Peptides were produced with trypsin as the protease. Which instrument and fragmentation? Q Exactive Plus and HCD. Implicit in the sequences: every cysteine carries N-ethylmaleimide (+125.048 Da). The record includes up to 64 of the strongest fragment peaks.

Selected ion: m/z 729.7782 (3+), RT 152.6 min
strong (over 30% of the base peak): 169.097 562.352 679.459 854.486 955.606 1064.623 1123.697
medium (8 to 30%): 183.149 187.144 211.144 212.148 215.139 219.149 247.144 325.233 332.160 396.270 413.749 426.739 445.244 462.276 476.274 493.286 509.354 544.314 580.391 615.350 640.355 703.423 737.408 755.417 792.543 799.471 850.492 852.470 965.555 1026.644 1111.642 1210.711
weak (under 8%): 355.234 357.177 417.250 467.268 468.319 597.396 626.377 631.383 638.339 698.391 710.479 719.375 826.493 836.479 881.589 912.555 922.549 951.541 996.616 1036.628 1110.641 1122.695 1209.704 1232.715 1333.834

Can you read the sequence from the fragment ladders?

Neutral precursor mass: 2186.313 Da, from m/z 729.7782 at charge 3+.

Stepping through the y ions from the C-terminus, beginning from water plus a proton (19.018):
y ion 212.148: +193.130 = a gap of unknown composition
y ion 325.233: +113.085 = L/I
y ion 396.270: +71.037 = A
y ion 509.354: +113.084 = L/I
y ion 580.391: +71.037 = A
y ion 679.459: +99.068 = V
y ion 792.543: +113.084 = L/I
y ion 955.606: +163.063 = Y
y ion 1026.644: +71.038 = A
y ion 1123.697: +97.053 = P
y ion 1333.834: +210.137 = possibly L/I + P
Delta (MH+ - last y): 853.49 = a gap of unknown composition

We read the b series from the N-terminus, starting from a proton (1.007):
b2 215.139: +214.132 = possibly L/I + T
b ion 626.377: +411.238 = a gap of unknown composition
b ion 755.417: +129.040 = E
b ion 854.486: +99.069 = V
b ion 951.541: +97.055 = P
b ion 1064.623: +113.082 = L/I
b ion 1232.715: +168.092 = possibly A + P

These steps get as far as (214.132 Da)(411.238 Da)EVPLPAYLVALAL(193.130 Da), leaving the gaps open. L stands for leucine or isoleucine, which have the same mass.

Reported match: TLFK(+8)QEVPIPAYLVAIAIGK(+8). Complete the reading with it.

The gap of 214.132 is TL, calculated 214.132.
The gap of 411.238 is FK(+8)Q, calculated 411.236.
The gap of 193.130 is GK(+8), calculated 193.131.
Calculated mass 2186.305 Da; observed 2186.313 Da.

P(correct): 99%
Assigned peaks: 1123.697 [y11], 562.352 [y11++], 854.486 [b7], 1064.623 [b9], 679.459 [y7], 955.606 [y9], 169.097 [PA internal], 580.391 [y6], 792.543 [y8], 332.160 [PAY internal], 476.274 [b8++], 187.144 [a2], 755.417 [b6], 183.149 [PI-CO internal], 1026.644 [y10], 215.139 [b2], 212.148 [y2], 615.350 [PAYLVA internal], 445.244 [IPAY internal], 509.354 [y5], 396.270 [y4], 544.314 [PAYLV internal], 737.408 [b6-H2O], 325.233 [y3], 211.144 [PI internal], 493.286 [K(+8)QEV internal], 1036.628 [a9], 1333.834 [y13], 1232.715 [b11], 355.234 [VAIA internal], 826.493 [a7], 698.391 [b12++], 626.377 [b5], 836.479 [b7-H2O], 951.541 [b8], 467.268 [b8-H2O++], 357.177 [QEV internal]